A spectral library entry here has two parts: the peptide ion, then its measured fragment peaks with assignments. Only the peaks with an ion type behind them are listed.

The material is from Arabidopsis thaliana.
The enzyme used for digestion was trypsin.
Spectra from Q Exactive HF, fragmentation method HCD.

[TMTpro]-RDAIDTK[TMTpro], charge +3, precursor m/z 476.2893
288.675: 19 = b2 2+; 305.214: 100 = cleaved tag; 438.250: 42 = b5 2+; 451.320: 90 = y1; 552.368: 26 = y2; 559.316: 33 = b2-NH3; 630.353: 27 = b3-NH3; 667.395: 18 = y3; 875.490: 18 = b5
Estimated probability: 90%
Runners-up: [TMTpro]-DRAIDTK[TMTpro] (5%)

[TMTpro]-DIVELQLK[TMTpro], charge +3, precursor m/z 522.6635
101.071: 13 = imm Q; 102.055: 25 = imm E; 242.150: 8 = internal LQ; 305.214: 25 = cleaved tag; 420.240: 42 = b1; 451.319: 100 = y1; 505.329: 9 = a2; 533.325: 59 = b2; 564.403: 40 = y2; 604.400: 7 = a3;
632.392: 44 = b3; 675.436: 13 = y3-NH3; 692.462: 7 = y3; 733.441: 8 = a4; 761.435: 71 = b4; 874.519: 8 = b5
Estimated probability: 99%

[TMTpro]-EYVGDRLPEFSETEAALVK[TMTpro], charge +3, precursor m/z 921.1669
120.081: 12 = imm F; 136.076: 5 = imm Y; 227.102: 9 = internal PE; 305.214: 21 = cleaved tag; 406.261: 6 = a1; 434.256: 28 = b1; 451.319: 100 = y1; 512.772: 13 = b6 2+; 550.388: 51 = y2; 597.320: 12 = b2;
663.471: 28 = y3; 682.361: 9 = b9 2+; 696.388: 12 = b3; 734.508: 19 = y4; 805.545: 14 = y5; 863.932: 10 = b12 2+; 868.435: 18 = b5; 914.456: 7 = b13 2+; 947.532: 10 = y14 2+; 978.977: 26 = b14 2+;
1007.509: 6 = b6-NH3; 1014.495: 30 = b15 2+; 1050.014: 34 = b16 2+; 1106.556: 12 = b17 2+; 1120.593: 10 = b7-NH3; 1156.090: 5 = b18 2+
Estimated probability: 99%

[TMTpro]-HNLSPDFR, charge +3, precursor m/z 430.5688
110.072: 34 = imm H; 120.081: 15 = imm F; 158.092: 11 = y1-NH3; 175.119: 25 = y1; 185.092: 6 = internal SP; 213.087: 10 = internal PD; 221.640: 37 = b1 2+; 278.662: 43 = b2 2+; 305.161: 10 = y2-NH3; 305.214: 35 = cleaved tag;
322.187: 100 = y2; 414.278: 18 = a1; 437.214: 6 = y3; 442.273: 51 = b1; 517.241: 5 = y4-NH3; 534.268: 14 = y4; 556.316: 13 = b2; 621.299: 12 = y5
Estimated probability: 99%